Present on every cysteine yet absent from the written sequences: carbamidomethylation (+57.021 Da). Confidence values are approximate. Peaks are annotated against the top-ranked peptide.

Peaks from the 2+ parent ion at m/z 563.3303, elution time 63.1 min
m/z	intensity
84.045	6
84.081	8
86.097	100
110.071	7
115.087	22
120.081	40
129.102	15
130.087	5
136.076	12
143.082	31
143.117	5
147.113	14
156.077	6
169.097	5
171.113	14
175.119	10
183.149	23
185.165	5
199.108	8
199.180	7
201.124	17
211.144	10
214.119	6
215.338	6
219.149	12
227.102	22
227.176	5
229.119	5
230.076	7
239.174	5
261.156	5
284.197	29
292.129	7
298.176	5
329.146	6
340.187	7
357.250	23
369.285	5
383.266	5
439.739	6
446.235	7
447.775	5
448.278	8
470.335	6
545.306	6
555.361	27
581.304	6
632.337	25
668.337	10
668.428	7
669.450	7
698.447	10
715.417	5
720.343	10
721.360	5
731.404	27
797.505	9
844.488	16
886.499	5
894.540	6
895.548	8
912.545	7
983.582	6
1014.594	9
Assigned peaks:
m/z 147.11: y1
m/z 357.25: y3
m/z 470.34: y4
m/z 698.45: y6
m/z 797.51: y7
m/z 912.55: y8
m/z 983.58: y9
m/z 143.08: b2
m/z 214.12: b3
m/z 329.15: b4
m/z 129.10: y1-H2O
m/z 130.09: y1-NH3
m/z 894.54: y8-H2O
m/z 115.09: a2
m/z 84.05: immonium E-H2O
m/z 84.08: immonium K-NH3
m/z 86.10: immonium L/I
First choice: AAADVEVLPLK (0.99)
Mods: none; Calculated mass: 1124.6441 Da; Mass error: +1.7 ppm; Intensity explained: 36%; Bonds covered: 7 of 10; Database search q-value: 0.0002; Precursor neutral mass: 1124.646 Da

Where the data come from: enzyme=trypsin. Acquisition details: instrument Q Exactive HF-X, fragmentation HCD.